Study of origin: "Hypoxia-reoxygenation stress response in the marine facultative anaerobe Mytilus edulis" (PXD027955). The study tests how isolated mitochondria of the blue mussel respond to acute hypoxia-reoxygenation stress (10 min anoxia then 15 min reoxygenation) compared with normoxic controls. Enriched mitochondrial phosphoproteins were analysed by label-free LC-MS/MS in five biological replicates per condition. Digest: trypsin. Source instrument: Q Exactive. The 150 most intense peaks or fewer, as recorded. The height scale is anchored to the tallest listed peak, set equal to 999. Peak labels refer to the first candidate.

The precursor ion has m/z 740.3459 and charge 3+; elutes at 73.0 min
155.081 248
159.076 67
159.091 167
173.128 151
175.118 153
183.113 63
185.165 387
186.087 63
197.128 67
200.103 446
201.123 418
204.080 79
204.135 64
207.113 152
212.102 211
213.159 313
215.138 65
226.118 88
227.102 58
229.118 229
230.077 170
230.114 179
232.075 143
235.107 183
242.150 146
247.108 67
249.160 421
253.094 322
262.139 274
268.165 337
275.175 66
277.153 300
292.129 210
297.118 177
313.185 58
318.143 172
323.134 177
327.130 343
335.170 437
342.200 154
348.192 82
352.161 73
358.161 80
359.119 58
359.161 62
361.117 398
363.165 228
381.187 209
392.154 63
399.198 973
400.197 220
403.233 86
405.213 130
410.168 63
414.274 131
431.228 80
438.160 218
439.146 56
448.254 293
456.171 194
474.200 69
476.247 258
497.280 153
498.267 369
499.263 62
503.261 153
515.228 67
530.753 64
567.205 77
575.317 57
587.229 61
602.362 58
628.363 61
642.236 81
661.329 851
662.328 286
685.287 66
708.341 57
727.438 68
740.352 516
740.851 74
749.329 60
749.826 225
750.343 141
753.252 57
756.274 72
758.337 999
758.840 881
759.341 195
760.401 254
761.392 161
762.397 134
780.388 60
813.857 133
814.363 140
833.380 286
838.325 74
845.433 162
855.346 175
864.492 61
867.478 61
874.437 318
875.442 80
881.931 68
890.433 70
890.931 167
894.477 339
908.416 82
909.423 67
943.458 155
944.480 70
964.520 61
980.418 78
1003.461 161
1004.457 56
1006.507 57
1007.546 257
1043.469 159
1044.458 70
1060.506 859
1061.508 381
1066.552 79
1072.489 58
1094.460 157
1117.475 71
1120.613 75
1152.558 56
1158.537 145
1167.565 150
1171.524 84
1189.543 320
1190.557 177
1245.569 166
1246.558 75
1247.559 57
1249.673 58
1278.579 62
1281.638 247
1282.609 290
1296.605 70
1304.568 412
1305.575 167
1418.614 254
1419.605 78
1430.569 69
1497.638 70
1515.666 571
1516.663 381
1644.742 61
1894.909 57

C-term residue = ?
That is lysine (K).

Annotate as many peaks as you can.
y2 262.139, y3 399.198, y4 498.267, y5 661.329, y6 760.401, y7 874.437, y9 1060.506, y9²⁺ 530.753, y10 1189.543, y11 1304.568, y12 1418.614, y13 1515.666, y13²⁺ 758.337, b3 200.103, b4 363.165, b5 476.247, b6 575.317, y3-H2O 381.187, y9-NH3 1043.469, y10-H2O 1171.524, y13-H2O²⁺ 749.329, y13-NH3²⁺ 749.826, y14-H2O²⁺ 813.857, a4 335.170, a5 448.254, internal-GAY 292.129, internal-PND 327.130, internal-LVE 342.200, internal-AYL 348.192, internal-VHD 352.161, internal-NDE 359.119, internal-YVH 400.197, internal-GAYL 405.213, internal-EPND 456.171, internal-VYVH 499.263, internal-PNDEGE 642.236, y5+i 662.328, y13²⁺+i 758.840, y13²⁺+2i 759.341, y14-H2O²⁺+i 814.363, y7+i 875.442, y9+i 1061.508, y10+i 1190.557, y11+i 1305.575, y13+i 1516.663

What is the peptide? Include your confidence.
AGAYLVEPNDEGENVYVHDK
Confidence: 99%

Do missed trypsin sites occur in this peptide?
Zero missed sites.

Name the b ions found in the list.
b3, b4, b5 and b6.

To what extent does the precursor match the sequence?
Referenced to the computed m/z of 740.3466, the error is -0.9 ppm.

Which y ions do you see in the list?
y2, y3, y4, y5, y6, y7, y9, y10, y11, y12 and y13.